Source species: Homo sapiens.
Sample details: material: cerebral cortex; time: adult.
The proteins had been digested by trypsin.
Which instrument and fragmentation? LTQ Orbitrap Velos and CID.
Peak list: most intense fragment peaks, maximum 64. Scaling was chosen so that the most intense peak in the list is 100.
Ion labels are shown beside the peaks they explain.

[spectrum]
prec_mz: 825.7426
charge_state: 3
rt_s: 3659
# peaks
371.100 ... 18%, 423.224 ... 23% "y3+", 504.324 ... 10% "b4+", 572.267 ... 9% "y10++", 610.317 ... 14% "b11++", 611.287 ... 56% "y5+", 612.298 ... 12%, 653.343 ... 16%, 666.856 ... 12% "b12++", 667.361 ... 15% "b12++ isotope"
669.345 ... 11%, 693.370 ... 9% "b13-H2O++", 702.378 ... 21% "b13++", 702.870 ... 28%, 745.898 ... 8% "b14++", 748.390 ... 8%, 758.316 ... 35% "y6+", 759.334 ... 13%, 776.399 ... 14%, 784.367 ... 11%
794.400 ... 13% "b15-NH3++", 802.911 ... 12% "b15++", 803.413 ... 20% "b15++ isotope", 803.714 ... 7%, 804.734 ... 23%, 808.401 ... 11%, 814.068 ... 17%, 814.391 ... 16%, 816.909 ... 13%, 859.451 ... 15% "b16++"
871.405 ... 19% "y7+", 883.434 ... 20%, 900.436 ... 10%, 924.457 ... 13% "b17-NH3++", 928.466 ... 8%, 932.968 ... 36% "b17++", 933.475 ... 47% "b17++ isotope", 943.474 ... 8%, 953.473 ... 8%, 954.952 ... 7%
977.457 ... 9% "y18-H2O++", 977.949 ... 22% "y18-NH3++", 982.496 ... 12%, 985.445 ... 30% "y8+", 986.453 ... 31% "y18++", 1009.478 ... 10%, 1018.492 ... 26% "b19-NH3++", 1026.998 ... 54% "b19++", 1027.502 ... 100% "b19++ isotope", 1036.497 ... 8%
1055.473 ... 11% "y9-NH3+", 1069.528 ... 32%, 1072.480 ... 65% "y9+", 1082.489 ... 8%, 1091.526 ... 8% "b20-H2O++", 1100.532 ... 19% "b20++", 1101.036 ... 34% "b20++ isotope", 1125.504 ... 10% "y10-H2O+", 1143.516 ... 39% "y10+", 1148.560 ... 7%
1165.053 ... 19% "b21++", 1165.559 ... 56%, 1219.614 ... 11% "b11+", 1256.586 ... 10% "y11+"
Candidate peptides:
#1 IYKVPSTETEALASNLM(ox)GMFEK | confident, 98%
PTMs: oxidation on M17; Explained intensity: 68%; Bond coverage: 11 of 21; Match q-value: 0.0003; Protein's organism: Homo sapiens; Precursor neutral mass: 2474.206 Da